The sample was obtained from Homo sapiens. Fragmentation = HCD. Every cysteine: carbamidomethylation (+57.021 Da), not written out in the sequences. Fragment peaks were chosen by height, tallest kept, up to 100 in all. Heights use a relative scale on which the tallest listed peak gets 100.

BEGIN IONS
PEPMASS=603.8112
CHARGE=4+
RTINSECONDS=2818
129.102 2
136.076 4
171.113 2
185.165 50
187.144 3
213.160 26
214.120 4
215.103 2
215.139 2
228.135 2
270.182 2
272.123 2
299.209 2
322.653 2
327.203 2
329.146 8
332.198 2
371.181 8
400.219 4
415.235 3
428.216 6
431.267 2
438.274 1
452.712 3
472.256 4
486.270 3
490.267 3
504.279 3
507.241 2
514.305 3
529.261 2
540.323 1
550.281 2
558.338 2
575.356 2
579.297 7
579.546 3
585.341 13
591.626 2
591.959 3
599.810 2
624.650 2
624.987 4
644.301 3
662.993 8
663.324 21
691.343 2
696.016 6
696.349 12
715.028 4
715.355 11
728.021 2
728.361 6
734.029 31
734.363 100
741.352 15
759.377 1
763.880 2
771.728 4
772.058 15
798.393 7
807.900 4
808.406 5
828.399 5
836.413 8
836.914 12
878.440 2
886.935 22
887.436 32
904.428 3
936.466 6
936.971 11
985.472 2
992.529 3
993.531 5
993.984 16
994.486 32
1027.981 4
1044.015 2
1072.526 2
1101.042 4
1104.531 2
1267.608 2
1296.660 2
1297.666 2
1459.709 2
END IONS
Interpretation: VLGGVDVTGPHLYSIYPHGSTDK [0.99]
Theoretical neutral mass: 2411.2121 Da
Precursor mass error: +1.5 ppm
Share of listed intensity explained: 57%
Cleavages seen: 16 of 22
Source protein: Proteasome subunit beta type-7 (PSMB7, Q99436)
Position in protein: 142-164
Species: Homo sapiens
Neutral mass: 2411.216 Da
Residues whose order the peaks leave open: H11-L12, S14-I15, G19-K23
Fragment matches: 507.241 = y5, 644.301 = y6, 322.653 = y6 2+, 741.352 = y7, 371.181 = y7 2+, 452.712 = y8 2+, 1104.531 = y10, 1267.608 = y11, 759.377 = y13 2+, 807.900 = y14 2+, 836.413 = y15 2+, 886.935 = y16 2+, 591.626 = y16 3+, 936.466 = y17 2+, 624.650 = y17 3+, 993.984 = y18 2+, 662.993 = y18 3+, 696.016 = y19 3+, 715.028 = y20 3+, 734.029 = y21 3+, 771.728 = y22 3+, 213.160 = b2, 270.182 = b3, 327.203 = b4, 129.102 = y1-H2O, 985.472 = y18-NH3 2+, 185.165 = a2, 299.209 = a4, 214.120 = int. GGV, 228.135 = int. LGG, 272.123 = int. GVD, 329.146 = int. GGVD, 136.076 = imm. Y, 591.959 = y16 3+ isotope, 624.987 = y17 3+ isotope, 696.349 = y19 3+ isotope, 808.406 = y14 2+ isotope, 836.914 = y15 2+ isotope, 887.436 = y16 2+ isotope, 936.971 = y17 2+ isotope, 994.486 = y18 2+ isotope